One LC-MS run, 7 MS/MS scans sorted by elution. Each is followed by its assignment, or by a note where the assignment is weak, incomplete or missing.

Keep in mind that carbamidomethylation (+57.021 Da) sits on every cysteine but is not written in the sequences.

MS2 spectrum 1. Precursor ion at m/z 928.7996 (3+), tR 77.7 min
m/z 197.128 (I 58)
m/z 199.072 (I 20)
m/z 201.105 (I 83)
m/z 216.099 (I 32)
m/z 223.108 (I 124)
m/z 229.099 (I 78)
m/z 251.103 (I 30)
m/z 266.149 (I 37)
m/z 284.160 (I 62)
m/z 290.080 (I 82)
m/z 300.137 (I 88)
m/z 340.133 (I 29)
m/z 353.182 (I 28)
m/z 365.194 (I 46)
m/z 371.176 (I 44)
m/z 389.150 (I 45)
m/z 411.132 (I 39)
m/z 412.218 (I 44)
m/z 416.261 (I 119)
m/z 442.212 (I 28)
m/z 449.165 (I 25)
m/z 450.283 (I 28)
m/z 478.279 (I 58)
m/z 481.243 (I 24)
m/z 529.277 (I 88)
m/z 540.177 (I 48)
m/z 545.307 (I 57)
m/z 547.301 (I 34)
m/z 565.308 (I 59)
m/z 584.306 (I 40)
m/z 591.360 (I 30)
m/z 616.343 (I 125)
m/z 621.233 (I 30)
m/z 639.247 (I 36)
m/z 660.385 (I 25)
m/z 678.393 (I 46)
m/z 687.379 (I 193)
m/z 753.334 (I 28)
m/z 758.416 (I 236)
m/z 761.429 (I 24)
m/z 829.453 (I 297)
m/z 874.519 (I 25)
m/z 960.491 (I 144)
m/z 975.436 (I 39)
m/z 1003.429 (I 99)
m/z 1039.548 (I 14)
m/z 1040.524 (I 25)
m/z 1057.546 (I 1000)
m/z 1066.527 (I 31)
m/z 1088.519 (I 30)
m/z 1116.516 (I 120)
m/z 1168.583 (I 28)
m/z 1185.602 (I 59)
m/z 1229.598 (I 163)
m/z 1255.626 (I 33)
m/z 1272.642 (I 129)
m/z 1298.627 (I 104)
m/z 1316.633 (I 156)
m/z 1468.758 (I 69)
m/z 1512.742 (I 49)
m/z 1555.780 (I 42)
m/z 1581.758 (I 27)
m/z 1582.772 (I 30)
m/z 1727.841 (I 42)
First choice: AYCEVLGGH(+15.99)LLSPVSHSMAAAAEGALR at M+1 - very likely
Modifications: oxidation on H9 | Chemical formula: C119H191N35O38S2 | Monoisotopic mass: 2782.3531 Da | Explained intensity: 41%
What each peak is:
m/z 197.128 (I 58) n/a
m/z 199.072 (I 20) n/a
m/z 201.105 (I 83) n/a
m/z 216.099 (I 32) n/a
m/z 223.108 (I 124) n/a
m/z 229.099 (I 78) n/a
m/z 251.103 (I 30) n/a
m/z 266.149 (I 37) internal SPV-H2O
m/z 284.160 (I 62) internal SPV
m/z 290.080 (I 82) n/a
m/z 300.137 (I 88) n/a
m/z 340.133 (I 29) n/a
m/z 353.182 (I 28) n/a
m/z 365.194 (I 46) n/a
m/z 371.176 (I 44) n/a
m/z 389.150 (I 45) internal CEV
m/z 411.132 (I 39) n/a
m/z 412.218 (I 44) n/a
m/z 416.261 (I 119) y4
m/z 442.212 (I 28) n/a
m/z 449.165 (I 25) n/a
m/z 450.283 (I 28) n/a
m/z 478.279 (I 58) n/a
m/z 481.243 (I 24) n/a
m/z 529.277 (I 88) n/a
m/z 540.177 (I 48) n/a
m/z 545.307 (I 57) y5
m/z 547.301 (I 34) n/a
m/z 565.308 (I 59) n/a
m/z 584.306 (I 40) n/a
m/z 591.360 (I 30) n/a
m/z 616.343 (I 125) y6
m/z 621.233 (I 30) n/a
m/z 639.247 (I 36) n/a
m/z 660.385 (I 25) n/a
m/z 678.393 (I 46) n/a
m/z 687.379 (I 193) y7
m/z 753.334 (I 28) n/a
m/z 758.416 (I 236) y8
m/z 761.429 (I 24) n/a
m/z 829.453 (I 297) y9
m/z 874.519 (I 25) n/a
m/z 960.491 (I 144) y10
m/z 975.436 (I 39) a9
m/z 1003.429 (I 99) b9
m/z 1039.548 (I 14) n/a
m/z 1040.524 (I 25) n/a
m/z 1057.546 (I 1000) n/a
m/z 1066.527 (I 31) n/a
m/z 1088.519 (I 30) a10
m/z 1116.516 (I 120) b10
m/z 1168.583 (I 28) n/a
m/z 1185.602 (I 59) n/a
m/z 1229.598 (I 163) b11
m/z 1255.626 (I 33) n/a
m/z 1272.642 (I 129) n/a
m/z 1298.627 (I 104) b12-H2O
m/z 1316.633 (I 156) b12
m/z 1468.758 (I 69) n/a
m/z 1512.742 (I 49) b14
m/z 1555.780 (I 42) n/a
m/z 1581.758 (I 27) n/a
m/z 1582.772 (I 30) n/a
m/z 1727.841 (I 42) n/a

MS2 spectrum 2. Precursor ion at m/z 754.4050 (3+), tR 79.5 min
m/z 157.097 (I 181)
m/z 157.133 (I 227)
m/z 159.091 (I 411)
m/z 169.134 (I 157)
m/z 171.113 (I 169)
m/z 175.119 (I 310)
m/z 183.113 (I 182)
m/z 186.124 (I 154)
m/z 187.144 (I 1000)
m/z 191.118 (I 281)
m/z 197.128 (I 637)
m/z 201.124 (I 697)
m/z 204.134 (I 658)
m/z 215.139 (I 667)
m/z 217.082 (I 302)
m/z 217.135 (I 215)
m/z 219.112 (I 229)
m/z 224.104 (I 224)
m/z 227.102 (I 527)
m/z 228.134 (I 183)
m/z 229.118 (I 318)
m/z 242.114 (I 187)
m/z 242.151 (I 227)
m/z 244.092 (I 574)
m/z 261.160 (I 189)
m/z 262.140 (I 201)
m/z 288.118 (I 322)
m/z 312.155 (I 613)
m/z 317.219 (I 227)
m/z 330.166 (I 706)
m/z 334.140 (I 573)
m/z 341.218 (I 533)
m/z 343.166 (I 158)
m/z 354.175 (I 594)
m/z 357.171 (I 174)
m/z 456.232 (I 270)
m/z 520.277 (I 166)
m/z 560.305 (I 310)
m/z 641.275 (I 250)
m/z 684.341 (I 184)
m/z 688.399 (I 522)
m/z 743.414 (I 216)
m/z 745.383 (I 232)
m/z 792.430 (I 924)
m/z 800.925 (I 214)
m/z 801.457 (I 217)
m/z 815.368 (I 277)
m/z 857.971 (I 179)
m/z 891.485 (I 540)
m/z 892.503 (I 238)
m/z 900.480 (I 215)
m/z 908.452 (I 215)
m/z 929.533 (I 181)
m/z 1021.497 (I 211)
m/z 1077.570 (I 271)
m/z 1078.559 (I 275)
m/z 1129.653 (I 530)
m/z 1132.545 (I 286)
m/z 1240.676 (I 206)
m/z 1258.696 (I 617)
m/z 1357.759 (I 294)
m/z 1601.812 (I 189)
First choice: LTDAFLDGAVESLQVK(+14.02)NELGK - toss-up or LTDAFLDGAVESLQVKNE(+14.02)LGK - long shot
Localization is not certain.
What each peak is (best match):
m/z 157.097 (I 181) n/a
m/z 157.133 (I 227) n/a
m/z 159.091 (I 411) n/a
m/z 169.134 (I 157) n/a
m/z 171.113 (I 169) n/a
m/z 175.119 (I 310) n/a
m/z 183.113 (I 182) n/a
m/z 186.124 (I 154) y2-H2O
m/z 187.144 (I 1000) a2
m/z 191.118 (I 281) n/a
m/z 197.128 (I 637) b2-H2O
m/z 201.124 (I 697) n/a
m/z 204.134 (I 658) y2
m/z 215.139 (I 667) b2
m/z 217.082 (I 302) n/a
m/z 217.135 (I 215) n/a
m/z 219.112 (I 229) n/a
m/z 224.104 (I 224) n/a
m/z 227.102 (I 527) n/a
m/z 228.134 (I 183) internal GAV
m/z 229.118 (I 318) n/a
m/z 242.114 (I 187) n/a
m/z 242.151 (I 227) n/a
m/z 244.092 (I 574) internal DGA
m/z 261.160 (I 189) n/a
m/z 262.140 (I 201) n/a
m/z 288.118 (I 322) internal TDA
m/z 312.155 (I 613) b3-H2O
m/z 317.219 (I 227) y3
m/z 330.166 (I 706) b3
m/z 334.140 (I 573) internal DAF
m/z 341.218 (I 533) internal LQV
m/z 343.166 (I 158) n/a
m/z 354.175 (I 594) n/a
m/z 357.171 (I 174) n/a
m/z 456.232 (I 270) n/a
m/z 520.277 (I 166) n/a
m/z 560.305 (I 310) y5
m/z 641.275 (I 250) n/a
m/z 684.341 (I 184) n/a
m/z 688.399 (I 522) n/a
m/z 743.414 (I 216) y14++
m/z 745.383 (I 232) n/a
m/z 792.430 (I 924) n/a
m/z 800.925 (I 214) y15++
m/z 801.457 (I 217) n/a
m/z 815.368 (I 277) n/a
m/z 857.971 (I 179) n/a
m/z 891.485 (I 540) n/a
m/z 892.503 (I 238) n/a
m/z 900.480 (I 215) n/a
m/z 908.452 (I 215) n/a
m/z 929.533 (I 181) y8
m/z 1021.497 (I 211) n/a
m/z 1077.570 (I 271) n/a
m/z 1078.559 (I 275) n/a
m/z 1129.653 (I 530) y10
m/z 1132.545 (I 286) b11
m/z 1240.676 (I 206) y11-H2O
m/z 1258.696 (I 617) y11
m/z 1357.759 (I 294) y12
m/z 1601.812 (I 189) n/a

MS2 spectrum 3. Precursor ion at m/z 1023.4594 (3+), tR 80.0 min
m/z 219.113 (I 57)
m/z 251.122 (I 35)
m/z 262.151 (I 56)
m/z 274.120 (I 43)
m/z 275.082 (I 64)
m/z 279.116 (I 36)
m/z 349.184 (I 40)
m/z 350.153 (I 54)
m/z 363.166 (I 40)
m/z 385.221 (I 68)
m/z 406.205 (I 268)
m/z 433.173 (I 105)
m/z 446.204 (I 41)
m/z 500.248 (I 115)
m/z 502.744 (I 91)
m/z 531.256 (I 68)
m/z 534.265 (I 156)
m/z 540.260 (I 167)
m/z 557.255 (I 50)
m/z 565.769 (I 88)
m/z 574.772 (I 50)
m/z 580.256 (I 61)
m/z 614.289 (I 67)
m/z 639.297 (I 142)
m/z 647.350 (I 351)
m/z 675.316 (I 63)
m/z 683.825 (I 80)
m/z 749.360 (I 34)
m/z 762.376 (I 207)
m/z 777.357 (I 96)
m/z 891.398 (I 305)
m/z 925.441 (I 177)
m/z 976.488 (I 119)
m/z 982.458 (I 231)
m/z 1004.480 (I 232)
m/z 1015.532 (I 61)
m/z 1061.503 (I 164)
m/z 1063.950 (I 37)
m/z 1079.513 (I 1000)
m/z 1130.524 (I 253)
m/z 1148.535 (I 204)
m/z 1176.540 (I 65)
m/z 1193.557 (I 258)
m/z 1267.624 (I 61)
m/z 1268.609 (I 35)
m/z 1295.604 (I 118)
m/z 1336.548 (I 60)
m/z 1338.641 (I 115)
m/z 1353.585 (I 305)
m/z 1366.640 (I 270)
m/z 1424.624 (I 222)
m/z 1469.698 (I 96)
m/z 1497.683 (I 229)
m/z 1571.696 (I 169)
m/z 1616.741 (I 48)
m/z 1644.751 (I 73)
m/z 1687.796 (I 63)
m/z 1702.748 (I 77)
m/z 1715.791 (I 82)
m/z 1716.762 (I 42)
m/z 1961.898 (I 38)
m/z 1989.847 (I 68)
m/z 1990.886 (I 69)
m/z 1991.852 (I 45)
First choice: RLDDNYNIGSFAMFACNPGYDLQGSSR - likely
What each peak is:
m/z 219.113 (I 57) internal FA
m/z 251.122 (I 35) internal MF-CO
m/z 262.151 (I 56) y2
m/z 274.120 (I 43) n/a
m/z 275.082 (I 64) internal CN
m/z 279.116 (I 36) internal MF
m/z 349.184 (I 40) y3
m/z 350.153 (I 54) internal FAM
m/z 363.166 (I 40) internal GSFA
m/z 385.221 (I 68) b3
m/z 406.205 (I 268) y4
m/z 433.173 (I 105) internal PGYD
m/z 446.204 (I 41) b7++
m/z 500.248 (I 115) b4
m/z 502.744 (I 91) b8++
m/z 531.256 (I 68) b9++
m/z 534.265 (I 156) y5
m/z 540.260 (I 167) y10++
m/z 557.255 (I 50) n/a
m/z 565.769 (I 88) b10-H2O++
m/z 574.772 (I 50) b10++
m/z 580.256 (I 61) n/a
m/z 614.289 (I 67) b5
m/z 639.297 (I 142) b11-H2O++
m/z 647.350 (I 351) y6
m/z 675.316 (I 63) b12-NH3++
m/z 683.825 (I 80) b12++
m/z 749.360 (I 34) a6
m/z 762.376 (I 207) y7
m/z 777.357 (I 96) b6
m/z 891.398 (I 305) b7
m/z 925.441 (I 177) y8
m/z 976.488 (I 119) a8
m/z 982.458 (I 231) y9
m/z 1004.480 (I 232) b8
m/z 1015.532 (I 61) n/a
m/z 1061.503 (I 164) b9
m/z 1063.950 (I 37) b19-NH3++
m/z 1079.513 (I 1000) y10
m/z 1130.524 (I 253) b10-H2O
m/z 1148.535 (I 204) b10
m/z 1176.540 (I 65) y11-NH3
m/z 1193.557 (I 258) y11
m/z 1267.624 (I 61) n/a
m/z 1268.609 (I 35) n/a
m/z 1295.604 (I 118) b11
m/z 1336.548 (I 60) n/a
m/z 1338.641 (I 115) a12
m/z 1353.585 (I 305) y12
m/z 1366.640 (I 270) b12
m/z 1424.624 (I 222) y13
m/z 1469.698 (I 96) n/a
m/z 1497.683 (I 229) b13
m/z 1571.696 (I 169) y14
m/z 1616.741 (I 48) n/a
m/z 1644.751 (I 73) b14
m/z 1687.796 (I 63) a15
m/z 1702.748 (I 77) y15
m/z 1715.791 (I 82) b15
m/z 1716.762 (I 42) n/a
m/z 1961.898 (I 38) n/a
m/z 1989.847 (I 68) b17
m/z 1990.886 (I 69) n/a
m/z 1991.852 (I 45) n/a

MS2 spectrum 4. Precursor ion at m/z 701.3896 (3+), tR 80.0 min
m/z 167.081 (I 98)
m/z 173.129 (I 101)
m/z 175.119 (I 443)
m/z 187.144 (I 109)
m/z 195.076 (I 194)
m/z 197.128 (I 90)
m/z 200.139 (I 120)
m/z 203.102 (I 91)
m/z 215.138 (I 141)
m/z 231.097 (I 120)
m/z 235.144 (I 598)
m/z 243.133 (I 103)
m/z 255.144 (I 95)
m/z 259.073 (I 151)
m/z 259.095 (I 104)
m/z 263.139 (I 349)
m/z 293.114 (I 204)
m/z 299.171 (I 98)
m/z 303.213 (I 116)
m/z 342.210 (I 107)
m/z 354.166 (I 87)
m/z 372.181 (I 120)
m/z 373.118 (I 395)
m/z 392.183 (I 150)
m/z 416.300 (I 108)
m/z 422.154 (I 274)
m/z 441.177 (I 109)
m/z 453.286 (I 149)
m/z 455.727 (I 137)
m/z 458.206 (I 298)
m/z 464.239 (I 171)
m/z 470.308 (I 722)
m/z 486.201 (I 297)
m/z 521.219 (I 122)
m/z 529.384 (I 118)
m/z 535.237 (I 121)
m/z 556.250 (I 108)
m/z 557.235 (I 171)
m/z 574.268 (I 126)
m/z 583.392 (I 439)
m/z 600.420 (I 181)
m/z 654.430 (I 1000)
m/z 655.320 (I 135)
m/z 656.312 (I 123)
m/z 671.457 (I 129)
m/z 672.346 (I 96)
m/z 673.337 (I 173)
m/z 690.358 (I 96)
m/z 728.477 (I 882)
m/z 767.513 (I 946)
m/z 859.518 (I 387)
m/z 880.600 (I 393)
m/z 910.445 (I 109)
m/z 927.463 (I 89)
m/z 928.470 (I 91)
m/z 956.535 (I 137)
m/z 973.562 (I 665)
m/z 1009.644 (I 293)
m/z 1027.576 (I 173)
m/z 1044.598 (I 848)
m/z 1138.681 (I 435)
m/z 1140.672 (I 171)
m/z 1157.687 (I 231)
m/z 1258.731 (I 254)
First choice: QM(+15.99)NIAVK(+43.01)TIANMGAALIKR - very likely
Modifications: oxidation on M2 and carbamylation on K7 | Chemical formula: C89H160N28O26S2 | Monoisotopic mass: 2101.1500 Da | Precursor mass error: -1.4 ppm | Explained intensity: 54%
What each peak is:
m/z 167.081 (I 98) n/a
m/z 173.129 (I 101) n/a
m/z 175.119 (I 443) y1
m/z 187.144 (I 109) internal TI-CO
m/z 195.076 (I 194) n/a
m/z 197.128 (I 90) internal TI-H2O
m/z 200.139 (I 120) y3-NH3++
m/z 203.102 (I 91) n/a
m/z 215.138 (I 141) internal TI
m/z 231.097 (I 120) n/a
m/z 235.144 (I 598) n/a
m/z 243.133 (I 103) n/a
m/z 255.144 (I 95) n/a
m/z 259.073 (I 151) b2-NH3
m/z 259.095 (I 104) n/a
m/z 263.139 (I 349) n/a
m/z 293.114 (I 204) n/a
m/z 299.171 (I 98) internal NIA
m/z 303.213 (I 116) y2
m/z 342.210 (I 107) n/a
m/z 354.166 (I 87) n/a
m/z 372.181 (I 120) n/a
m/z 373.118 (I 395) b3-NH3
m/z 392.183 (I 150) n/a
m/z 416.300 (I 108) y3
m/z 422.154 (I 274) n/a
m/z 441.177 (I 109) n/a
m/z 453.286 (I 149) n/a
m/z 455.727 (I 137) n/a
m/z 458.206 (I 298) n/a
m/z 464.239 (I 171) b8-H2O++
m/z 470.308 (I 722) n/a
m/z 486.201 (I 297) b4-NH3
m/z 521.219 (I 122) n/a
m/z 529.384 (I 118) y4
m/z 535.237 (I 121) n/a
m/z 556.250 (I 108) b5-H2O
m/z 557.235 (I 171) b5-NH3
m/z 574.268 (I 126) b5
m/z 583.392 (I 439) y5-NH3
m/z 600.420 (I 181) y5
m/z 654.430 (I 1000) y6-NH3
m/z 655.320 (I 135) b6-H2O
m/z 656.312 (I 123) b6-NH3
m/z 671.457 (I 129) y6
m/z 672.346 (I 96) n/a
m/z 673.337 (I 173) b6
m/z 690.358 (I 96) n/a
m/z 728.477 (I 882) y7
m/z 767.513 (I 946) n/a
m/z 859.518 (I 387) y8
m/z 880.600 (I 393) n/a
m/z 910.445 (I 109) n/a
m/z 927.463 (I 89) n/a
m/z 928.470 (I 91) n/a
m/z 956.535 (I 137) y9-NH3
m/z 973.562 (I 665) y9
m/z 1009.644 (I 293) n/a
m/z 1027.576 (I 173) y10-NH3
m/z 1044.598 (I 848) y10
m/z 1138.681 (I 435) n/a
m/z 1140.672 (I 171) n/a
m/z 1157.687 (I 231) y11
m/z 1258.731 (I 254) y12

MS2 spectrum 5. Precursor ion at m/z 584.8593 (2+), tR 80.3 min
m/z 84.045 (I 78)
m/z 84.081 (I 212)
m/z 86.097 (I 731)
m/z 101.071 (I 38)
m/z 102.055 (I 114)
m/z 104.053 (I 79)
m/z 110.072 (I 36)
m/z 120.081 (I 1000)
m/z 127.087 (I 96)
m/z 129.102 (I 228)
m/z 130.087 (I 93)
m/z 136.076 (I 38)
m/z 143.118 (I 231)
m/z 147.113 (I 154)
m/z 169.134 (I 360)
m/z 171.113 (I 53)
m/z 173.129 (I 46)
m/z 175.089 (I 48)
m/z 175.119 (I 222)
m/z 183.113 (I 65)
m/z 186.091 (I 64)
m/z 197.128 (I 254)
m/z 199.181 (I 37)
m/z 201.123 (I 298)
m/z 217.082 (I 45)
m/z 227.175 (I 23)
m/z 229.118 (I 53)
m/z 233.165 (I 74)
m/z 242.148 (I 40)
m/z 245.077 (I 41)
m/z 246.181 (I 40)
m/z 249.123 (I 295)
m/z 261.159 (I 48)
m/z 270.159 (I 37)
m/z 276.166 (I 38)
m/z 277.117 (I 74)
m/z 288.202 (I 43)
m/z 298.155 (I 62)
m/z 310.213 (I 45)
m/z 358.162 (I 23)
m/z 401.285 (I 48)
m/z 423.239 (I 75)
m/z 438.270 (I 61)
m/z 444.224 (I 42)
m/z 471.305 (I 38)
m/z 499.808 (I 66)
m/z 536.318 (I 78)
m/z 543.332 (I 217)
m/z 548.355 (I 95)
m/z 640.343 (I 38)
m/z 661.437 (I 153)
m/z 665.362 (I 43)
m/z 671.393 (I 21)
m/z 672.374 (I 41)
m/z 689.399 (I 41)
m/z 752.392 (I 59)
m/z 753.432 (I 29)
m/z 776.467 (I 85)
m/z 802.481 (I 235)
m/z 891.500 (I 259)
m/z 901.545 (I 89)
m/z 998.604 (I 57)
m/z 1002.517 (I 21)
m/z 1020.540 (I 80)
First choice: GLPVLQW(+15.99)LVK - likely
What each peak is:
m/z 84.045 (I 78) immonium Q-NH3
m/z 84.081 (I 212) immonium K-NH3
m/z 86.097 (I 731) immonium L/I
m/z 101.071 (I 38) immonium Q
m/z 102.055 (I 114) n/a
m/z 104.053 (I 79) n/a
m/z 110.072 (I 36) n/a
m/z 120.081 (I 1000) n/a
m/z 127.087 (I 96) n/a
m/z 129.102 (I 228) y1-H2O
m/z 130.087 (I 93) y1-NH3
m/z 136.076 (I 38) n/a
m/z 143.118 (I 231) a2
m/z 147.113 (I 154) y1
m/z 169.134 (I 360) n/a
m/z 171.113 (I 53) b2
m/z 173.129 (I 46) n/a
m/z 175.089 (I 48) n/a
m/z 175.119 (I 222) n/a
m/z 183.113 (I 65) n/a
m/z 186.091 (I 64) n/a
m/z 197.128 (I 254) n/a
m/z 199.181 (I 37) n/a
m/z 201.123 (I 298) n/a
m/z 217.082 (I 45) n/a
m/z 227.175 (I 23) n/a
m/z 229.118 (I 53) n/a
m/z 233.165 (I 74) n/a
m/z 242.148 (I 40) n/a
m/z 245.077 (I 41) n/a
m/z 246.181 (I 40) y2
m/z 249.123 (I 295) n/a
m/z 261.159 (I 48) n/a
m/z 270.159 (I 37) n/a
m/z 276.166 (I 38) n/a
m/z 277.117 (I 74) n/a
m/z 288.202 (I 43) n/a
m/z 298.155 (I 62) n/a
m/z 310.213 (I 45) internal LPV
m/z 358.162 (I 23) n/a
m/z 401.285 (I 48) n/a
m/z 423.239 (I 75) n/a
m/z 438.270 (I 61) internal PVLQ
m/z 444.224 (I 42) internal LQW(+15.99)
m/z 471.305 (I 38) n/a
m/z 499.808 (I 66) y8++
m/z 536.318 (I 78) n/a
m/z 543.332 (I 217) y4-H2O
m/z 548.355 (I 95) n/a
m/z 640.343 (I 38) internal PVLQW(+15.99)
m/z 661.437 (I 153) n/a
m/z 665.362 (I 43) n/a
m/z 671.393 (I 21) n/a
m/z 672.374 (I 41) y5-NH3
m/z 689.399 (I 41) y5
m/z 752.392 (I 59) n/a
m/z 753.432 (I 29) internal PVLQW(+15.99)L
m/z 776.467 (I 85) n/a
m/z 802.481 (I 235) y6
m/z 891.500 (I 259) n/a
m/z 901.545 (I 89) y7
m/z 998.604 (I 57) y8
m/z 1002.517 (I 21) n/a
m/z 1020.540 (I 80) n/a

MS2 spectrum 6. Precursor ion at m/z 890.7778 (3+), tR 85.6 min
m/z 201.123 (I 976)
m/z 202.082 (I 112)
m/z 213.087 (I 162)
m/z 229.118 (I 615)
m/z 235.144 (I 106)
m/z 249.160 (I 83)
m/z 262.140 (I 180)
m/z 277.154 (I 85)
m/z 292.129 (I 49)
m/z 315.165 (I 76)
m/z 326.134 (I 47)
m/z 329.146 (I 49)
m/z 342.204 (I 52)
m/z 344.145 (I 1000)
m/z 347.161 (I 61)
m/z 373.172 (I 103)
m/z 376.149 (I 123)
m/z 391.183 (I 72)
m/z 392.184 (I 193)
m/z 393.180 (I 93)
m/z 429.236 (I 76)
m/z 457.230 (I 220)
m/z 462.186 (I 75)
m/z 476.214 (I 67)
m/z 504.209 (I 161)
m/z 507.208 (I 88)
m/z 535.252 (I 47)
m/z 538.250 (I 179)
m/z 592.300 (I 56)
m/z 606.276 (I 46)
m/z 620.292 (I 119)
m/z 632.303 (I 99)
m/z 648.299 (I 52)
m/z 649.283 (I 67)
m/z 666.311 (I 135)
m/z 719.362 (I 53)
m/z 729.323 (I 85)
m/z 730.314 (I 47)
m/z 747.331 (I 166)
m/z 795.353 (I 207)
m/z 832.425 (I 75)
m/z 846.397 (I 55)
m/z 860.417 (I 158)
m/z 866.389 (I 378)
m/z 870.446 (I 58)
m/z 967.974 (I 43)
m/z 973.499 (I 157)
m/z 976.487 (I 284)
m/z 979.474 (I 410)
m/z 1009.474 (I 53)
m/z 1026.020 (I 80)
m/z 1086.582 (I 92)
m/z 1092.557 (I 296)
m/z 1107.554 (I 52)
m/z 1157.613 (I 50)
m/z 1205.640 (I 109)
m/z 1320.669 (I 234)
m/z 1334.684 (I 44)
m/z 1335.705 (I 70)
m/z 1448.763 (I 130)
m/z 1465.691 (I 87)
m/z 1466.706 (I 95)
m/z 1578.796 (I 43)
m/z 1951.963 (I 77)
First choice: DLDLYVPDYQKDIILAEQFEDK - likely
What each peak is:
m/z 201.123 (I 976) a2
m/z 202.082 (I 112) n/a
m/z 213.087 (I 162) internal PD
m/z 229.118 (I 615) b2
m/z 235.144 (I 106) n/a
m/z 249.160 (I 83) internal LY-CO
m/z 262.140 (I 180) y2
m/z 277.154 (I 85) internal LY
m/z 292.129 (I 49) internal YQ
m/z 315.165 (I 76) n/a
m/z 326.134 (I 47) b3-H2O
m/z 329.146 (I 49) internal AEQ
m/z 342.204 (I 52) internal LDL
m/z 344.145 (I 1000) b3
m/z 347.161 (I 61) n/a
m/z 373.172 (I 103) y3-H2O
m/z 376.149 (I 123) internal PDY
m/z 391.183 (I 72) y3
m/z 392.184 (I 193) internal DLY
m/z 393.180 (I 93) n/a
m/z 429.236 (I 76) a4
m/z 457.230 (I 220) b4
m/z 462.186 (I 75) n/a
m/z 476.214 (I 67) internal AEQF
m/z 504.209 (I 161) internal PDYQ
m/z 507.208 (I 88) n/a
m/z 535.252 (I 47) internal DYQK
m/z 538.250 (I 179) y4
m/z 592.300 (I 56) a5
m/z 606.276 (I 46) n/a
m/z 620.292 (I 119) b5
m/z 632.303 (I 99) internal PDYQK
m/z 648.299 (I 52) y5-H2O
m/z 649.283 (I 67) y5-NH3
m/z 666.311 (I 135) y5
m/z 719.362 (I 53) b6
m/z 729.323 (I 85) n/a
m/z 730.314 (I 47) n/a
m/z 747.331 (I 166) internal PDYQKD
m/z 795.353 (I 207) y6
m/z 832.425 (I 75) n/a
m/z 846.397 (I 55) n/a
m/z 860.417 (I 158) n/a
m/z 866.389 (I 378) y7
m/z 870.446 (I 58) y14++
m/z 967.974 (I 43) y16-NH3++
m/z 973.499 (I 157) n/a
m/z 976.487 (I 284) y16++
m/z 979.474 (I 410) y8
m/z 1009.474 (I 53) n/a
m/z 1026.020 (I 80) y17++
m/z 1086.582 (I 92) n/a
m/z 1092.557 (I 296) y9
m/z 1107.554 (I 52) y18++
m/z 1157.613 (I 50) n/a
m/z 1205.640 (I 109) y10
m/z 1320.669 (I 234) y11
m/z 1334.684 (I 44) n/a
m/z 1335.705 (I 70) n/a
m/z 1448.763 (I 130) y12
m/z 1465.691 (I 87) b12
m/z 1466.706 (I 95) b12 isotope
m/z 1578.796 (I 43) n/a
m/z 1951.963 (I 77) y16

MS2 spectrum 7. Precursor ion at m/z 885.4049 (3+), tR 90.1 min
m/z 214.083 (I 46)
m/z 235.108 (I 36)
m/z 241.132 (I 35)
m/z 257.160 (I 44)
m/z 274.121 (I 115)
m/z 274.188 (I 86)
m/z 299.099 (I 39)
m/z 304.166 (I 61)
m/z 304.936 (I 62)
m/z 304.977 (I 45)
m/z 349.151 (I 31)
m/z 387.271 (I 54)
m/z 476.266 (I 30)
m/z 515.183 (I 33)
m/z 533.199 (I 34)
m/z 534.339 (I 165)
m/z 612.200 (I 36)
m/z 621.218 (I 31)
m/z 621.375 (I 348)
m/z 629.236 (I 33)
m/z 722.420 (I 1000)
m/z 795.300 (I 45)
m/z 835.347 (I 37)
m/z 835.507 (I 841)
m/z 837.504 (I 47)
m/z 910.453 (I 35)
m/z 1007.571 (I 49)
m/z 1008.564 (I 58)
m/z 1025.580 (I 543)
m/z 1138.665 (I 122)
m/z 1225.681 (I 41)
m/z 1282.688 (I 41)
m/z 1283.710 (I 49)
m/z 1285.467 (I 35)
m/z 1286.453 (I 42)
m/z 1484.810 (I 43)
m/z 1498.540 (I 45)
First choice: GDGSFSNFGDADDSGSLW(+3.99)LTSFIVR - toss-up
What each peak is:
m/z 214.083 (I 46) n/a
m/z 235.108 (I 36) internal SF
m/z 241.132 (I 35) n/a
m/z 257.160 (I 44) y2-NH3
m/z 274.121 (I 115) n/a
m/z 274.188 (I 86) y2
m/z 299.099 (I 39) b4-H2O
m/z 304.166 (I 61) internal LW(+3.99)
m/z 304.936 (I 62) n/a
m/z 304.977 (I 45) n/a
m/z 349.151 (I 31) internal FSN
m/z 387.271 (I 54) y3
m/z 476.266 (I 30) n/a
m/z 515.183 (I 33) n/a
m/z 533.199 (I 34) b6-H2O
m/z 534.339 (I 165) y4
m/z 612.200 (I 36) n/a
m/z 621.218 (I 31) n/a
m/z 621.375 (I 348) y5
m/z 629.236 (I 33) n/a
m/z 722.420 (I 1000) y6
m/z 795.300 (I 45) b8-NH3
m/z 835.347 (I 37) n/a
m/z 835.507 (I 841) y7
m/z 837.504 (I 47) n/a
m/z 910.453 (I 35) n/a
m/z 1007.571 (I 49) y8-H2O
m/z 1008.564 (I 58) y8-NH3
m/z 1025.580 (I 543) y8
m/z 1138.665 (I 122) y9
m/z 1225.681 (I 41) y10
m/z 1282.688 (I 41) n/a
m/z 1283.710 (I 49) n/a
m/z 1285.467 (I 35) b13
m/z 1286.453 (I 42) n/a
m/z 1484.810 (I 43) n/a
m/z 1498.540 (I 45) b16-H2O

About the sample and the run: The sample was taken from Dreissena polymorpha. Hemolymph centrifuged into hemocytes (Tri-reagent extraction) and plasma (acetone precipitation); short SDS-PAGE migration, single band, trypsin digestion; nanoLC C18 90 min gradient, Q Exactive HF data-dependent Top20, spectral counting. Proteolytic enzyme: trypsin. Measured on Q Exactive HF.